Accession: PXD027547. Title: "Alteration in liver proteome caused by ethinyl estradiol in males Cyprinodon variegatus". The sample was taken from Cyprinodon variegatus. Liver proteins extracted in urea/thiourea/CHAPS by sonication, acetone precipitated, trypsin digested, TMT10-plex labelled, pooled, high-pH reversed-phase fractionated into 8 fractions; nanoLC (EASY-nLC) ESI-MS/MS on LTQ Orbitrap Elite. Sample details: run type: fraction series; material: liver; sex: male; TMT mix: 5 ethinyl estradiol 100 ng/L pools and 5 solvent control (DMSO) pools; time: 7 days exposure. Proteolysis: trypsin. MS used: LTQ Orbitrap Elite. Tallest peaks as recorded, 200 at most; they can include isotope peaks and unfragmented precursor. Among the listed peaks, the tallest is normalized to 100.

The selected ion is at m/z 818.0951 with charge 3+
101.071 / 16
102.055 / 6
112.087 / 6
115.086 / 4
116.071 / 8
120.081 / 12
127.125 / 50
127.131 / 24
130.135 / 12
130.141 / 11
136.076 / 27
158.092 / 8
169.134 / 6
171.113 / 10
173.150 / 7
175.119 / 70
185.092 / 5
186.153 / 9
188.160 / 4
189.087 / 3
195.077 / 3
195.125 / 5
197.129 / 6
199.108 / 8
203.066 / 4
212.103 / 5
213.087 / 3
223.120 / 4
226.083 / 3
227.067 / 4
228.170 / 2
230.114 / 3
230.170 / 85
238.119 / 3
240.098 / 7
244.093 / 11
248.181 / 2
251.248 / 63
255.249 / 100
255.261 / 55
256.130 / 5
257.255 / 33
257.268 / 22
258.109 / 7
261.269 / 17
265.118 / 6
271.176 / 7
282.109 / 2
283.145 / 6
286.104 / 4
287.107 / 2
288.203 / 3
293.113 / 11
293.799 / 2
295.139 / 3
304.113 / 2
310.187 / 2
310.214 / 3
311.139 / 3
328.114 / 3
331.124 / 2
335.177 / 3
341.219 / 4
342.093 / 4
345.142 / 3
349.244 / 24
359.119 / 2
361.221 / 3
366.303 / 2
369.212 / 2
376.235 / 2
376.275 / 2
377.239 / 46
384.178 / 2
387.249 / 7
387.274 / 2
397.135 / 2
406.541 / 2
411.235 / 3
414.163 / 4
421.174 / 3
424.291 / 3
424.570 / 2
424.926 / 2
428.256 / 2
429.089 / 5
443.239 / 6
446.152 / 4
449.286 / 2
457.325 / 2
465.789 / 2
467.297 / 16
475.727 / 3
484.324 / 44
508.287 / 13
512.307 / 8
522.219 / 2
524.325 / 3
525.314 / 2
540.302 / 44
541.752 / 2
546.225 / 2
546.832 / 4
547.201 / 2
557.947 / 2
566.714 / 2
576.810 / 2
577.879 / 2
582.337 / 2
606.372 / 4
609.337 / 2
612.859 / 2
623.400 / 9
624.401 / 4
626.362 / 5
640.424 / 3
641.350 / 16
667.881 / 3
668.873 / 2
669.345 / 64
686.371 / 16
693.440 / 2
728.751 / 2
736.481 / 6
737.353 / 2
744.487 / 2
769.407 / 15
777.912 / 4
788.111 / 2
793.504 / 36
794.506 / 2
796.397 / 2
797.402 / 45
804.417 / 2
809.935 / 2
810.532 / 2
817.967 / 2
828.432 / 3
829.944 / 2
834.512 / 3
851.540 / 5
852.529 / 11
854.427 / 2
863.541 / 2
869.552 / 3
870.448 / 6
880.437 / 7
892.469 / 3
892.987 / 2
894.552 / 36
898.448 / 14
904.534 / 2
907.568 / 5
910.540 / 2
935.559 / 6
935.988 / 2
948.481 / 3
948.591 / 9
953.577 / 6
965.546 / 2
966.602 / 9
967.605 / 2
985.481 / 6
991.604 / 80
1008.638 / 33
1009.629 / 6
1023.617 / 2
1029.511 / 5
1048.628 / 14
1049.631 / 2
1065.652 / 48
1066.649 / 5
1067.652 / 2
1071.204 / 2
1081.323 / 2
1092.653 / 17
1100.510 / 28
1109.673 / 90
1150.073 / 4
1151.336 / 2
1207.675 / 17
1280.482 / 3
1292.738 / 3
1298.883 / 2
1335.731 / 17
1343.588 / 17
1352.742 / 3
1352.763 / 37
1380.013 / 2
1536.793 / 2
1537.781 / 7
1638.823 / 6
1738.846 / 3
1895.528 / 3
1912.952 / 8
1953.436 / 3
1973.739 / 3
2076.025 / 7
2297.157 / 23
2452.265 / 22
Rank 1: [TMT6plex]-FYEQTSDQDTPTGLRPVLR - very high
Chemical formula: C105[13C]4H171N28[15N]O35
Mass error: +1.5 ppm
Bonds covered: 16 of 18
Neutral mass: 2451.263 Da
Order taken from the database: P11-T12, G13-L14
Ions assigned:
y1 +R: 175.119
y2 +L: 288.203
y3 +V: 387.274
y4 +P: 484.324
y5 +R: 640.424
y7 +GL: 810.532
y9 +PT: 1008.638
y10 +T: 1109.673
y11(2+) +D: 612.859
y12 +Q: 1352.763
y14(2+) +SD: 777.912
y15(2+) +T: 828.432
y16(2+) +Q: 892.469
y18 +YE: 2076.025
b1 +[TMT6plex]-F: 377.239
b2 +Y: 540.302
b3 +E: 669.345
b4 +Q: 797.402
b5 +T: 898.448
b6 +S: 985.481
b7 +D: 1100.510
b9 +QD: 1343.588
y1-17: 158.092
y2-17: 271.176
y4-17: 467.297
y5-17: 623.400
y6-17: 736.481
y7-17: 793.504
y8-17: 894.552
y9-17: 991.604
y10-17: 1092.653
y10-17(2+): 546.832
y11-17: 1207.675
y12-17: 1335.731
y12-18(2+): 667.881
y14-17: 1537.781
y14-17(2+): 769.407
y17-17(2+): 948.481
y18-18(2+): 1029.511
b5-18: 880.437
a1: 349.244
a2: 512.307
a3: 641.350
precursor: 2452.265
internal PV-28: 169.134
internal GL: 171.113
internal TS: 189.087
internal PV: 197.129
internal TP: 199.108
internal SD: 203.066
internal QT-18: 212.103
internal QT: 230.114
internal PTG-18: 238.119
internal EQ-18: 240.098
internal DQ: 244.093
internal PTG: 256.130
internal EQ: 258.109
internal YE-28: 265.118
internal TSD-18: 286.104
internal YE: 293.113
internal TSD: 304.113
internal PVL: 310.214
internal SDQ: 331.124
internal QDT: 345.142
internal DQD: 359.119
internal PTGL: 369.212
internal YEQ: 421.174
internal SDQD: 446.152
internal YEQT: 522.219
internal PTGLR: 525.314
Q immonium: 101.071
E immonium: 102.055
R-17 immonium: 112.087
F immonium: 120.081
Y immonium: 136.076
cleaved tag: 230.170
reporter: 127.125
reporter: 127.131
reporter: 130.135
reporter: 130.141
y5-17 13C: 624.401
y7-17 13C: 794.506